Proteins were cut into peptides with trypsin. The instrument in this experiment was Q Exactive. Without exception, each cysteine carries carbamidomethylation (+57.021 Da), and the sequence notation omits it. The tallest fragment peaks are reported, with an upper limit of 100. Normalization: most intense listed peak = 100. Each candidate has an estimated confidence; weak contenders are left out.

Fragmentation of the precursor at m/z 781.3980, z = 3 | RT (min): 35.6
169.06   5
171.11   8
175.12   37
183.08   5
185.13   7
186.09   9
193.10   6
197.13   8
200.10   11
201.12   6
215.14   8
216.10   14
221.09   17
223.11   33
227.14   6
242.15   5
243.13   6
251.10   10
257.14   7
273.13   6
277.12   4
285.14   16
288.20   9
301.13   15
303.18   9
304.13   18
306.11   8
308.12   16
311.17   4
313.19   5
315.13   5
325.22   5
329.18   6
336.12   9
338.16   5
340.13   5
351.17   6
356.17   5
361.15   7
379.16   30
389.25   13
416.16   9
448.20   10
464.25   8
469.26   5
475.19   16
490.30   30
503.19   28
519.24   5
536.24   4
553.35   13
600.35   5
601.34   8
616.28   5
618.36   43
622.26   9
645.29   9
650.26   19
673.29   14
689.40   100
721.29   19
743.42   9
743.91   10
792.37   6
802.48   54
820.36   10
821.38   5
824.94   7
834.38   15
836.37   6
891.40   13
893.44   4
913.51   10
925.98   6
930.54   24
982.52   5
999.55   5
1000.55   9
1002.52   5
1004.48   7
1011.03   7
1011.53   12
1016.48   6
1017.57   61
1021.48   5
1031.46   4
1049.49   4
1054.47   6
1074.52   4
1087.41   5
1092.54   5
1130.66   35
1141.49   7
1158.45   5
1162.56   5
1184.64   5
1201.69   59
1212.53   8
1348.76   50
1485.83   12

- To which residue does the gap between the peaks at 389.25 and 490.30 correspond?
  With a residue mass of 101.05, threonine (T) matches the gap of 101.05.

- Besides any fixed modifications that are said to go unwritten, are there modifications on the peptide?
  Negative.

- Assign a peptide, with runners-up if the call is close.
  ASYGISDYHFALSQLAQTTLR 0.99

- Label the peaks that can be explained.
  175.12: y1 | 288.20: y2 | 389.25: y3 | 490.30: y4 | 618.36: y5 | 689.40: y6 | 802.48: y7 | 930.54: y8 | 1017.57: y9 | 1130.66: y10 | 1201.69: y11 | 1348.76: y12 | 1485.83: y13 | 743.42: y13++ | 824.94: y14++ | 925.98: y16++ | 982.52: y17++ | 1011.03: y18++ | 379.16: b4 | 1141.49: b10 | 1212.53: b11 | 600.35: y5-H2O | 913.51: y8-NH3 | 1000.55: y9-NH3 | 1002.52: y18-NH3++ | 304.13: b3-H2O | 361.15: b4-H2O | 351.17: a4 | 171.11: internal GI | 185.13: internal AL | 193.10: internal YG-CO | 197.13: internal TL-H2O | 200.10: internal AQ | 201.12: internal IS | 215.14: internal TL | 216.10: internal SQ | 221.09: internal YG | 223.11: internal SY-CO | 242.15: internal QL | 251.10: internal SY | 257.14: internal HF-CO | 273.13: internal YH-CO | 285.14: internal HF | 301.13: internal YH | 308.12: internal SYG | 311.17: internal LSQ-H2O | 313.19: internal QLA | 329.18: internal LSQ | 356.17: internal HFA | 416.16: internal DYH | 448.20: internal YHF | 469.26: internal HFAL | 503.19: internal SDYH | 519.24: internal YHFA | 743.91: y13++ 13C | 1011.53: y18++ 13C